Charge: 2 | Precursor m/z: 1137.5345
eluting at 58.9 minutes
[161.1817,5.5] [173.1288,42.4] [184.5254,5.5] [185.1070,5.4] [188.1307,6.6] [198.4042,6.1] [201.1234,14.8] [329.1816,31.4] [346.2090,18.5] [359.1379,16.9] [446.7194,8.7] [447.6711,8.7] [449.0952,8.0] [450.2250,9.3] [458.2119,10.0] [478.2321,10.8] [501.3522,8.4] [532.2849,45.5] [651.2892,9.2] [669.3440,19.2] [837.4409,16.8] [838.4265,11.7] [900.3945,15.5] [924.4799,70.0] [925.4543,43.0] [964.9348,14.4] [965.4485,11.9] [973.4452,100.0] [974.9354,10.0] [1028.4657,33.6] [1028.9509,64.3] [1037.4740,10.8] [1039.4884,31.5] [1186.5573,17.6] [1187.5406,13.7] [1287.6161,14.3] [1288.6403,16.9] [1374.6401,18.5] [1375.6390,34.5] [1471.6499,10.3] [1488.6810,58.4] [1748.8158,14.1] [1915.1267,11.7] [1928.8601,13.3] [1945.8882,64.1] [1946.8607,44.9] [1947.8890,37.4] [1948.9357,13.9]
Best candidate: TVQPTC[+57.0215]VNSTFDSPAHWAQK
Estimated confidence: secure, 99%
Other candidates: none in contention
Molecular formula: C99H148N28O32S
Intensity explained: 66%
Cleavages seen: 12 of 19
Organism: Homo sapiens
Residues the ladder does not order: T1-V2, P4-V7, P14-A15, A18-K20
Peak annotations: 346.21 = y3 | 532.28 = y4 | 669.34 = y5 | 837.44 = y7 | 924.48 = y8 | 1039.49 = y9 | 1186.56 = y10 | 1287.62 = y11 | 1374.64 = y12 | 1488.68 = y13 | 1945.89 = y17 | 973.45 = y17++ | 1037.47 = y18++ | 201.12 = b2 | 329.18 = b3 | 1928.86 = b17 | 964.93 = b17++ | 1471.65 = y13-NH3 | 1028.47 = y18-H2O++ | 1028.95 = y18-NH3++ | 173.13 = a2 | 359.14 = internal-PTC[+57.0215]

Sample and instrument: The sample was obtained from Homo sapiens. Experimental condition: material: cells; genotype: EGFR T1041A; treatment: EGF; extract: EGFR immunoprecipitate; method: AP-MS, Q Exactive. Fragmentation method: HCD.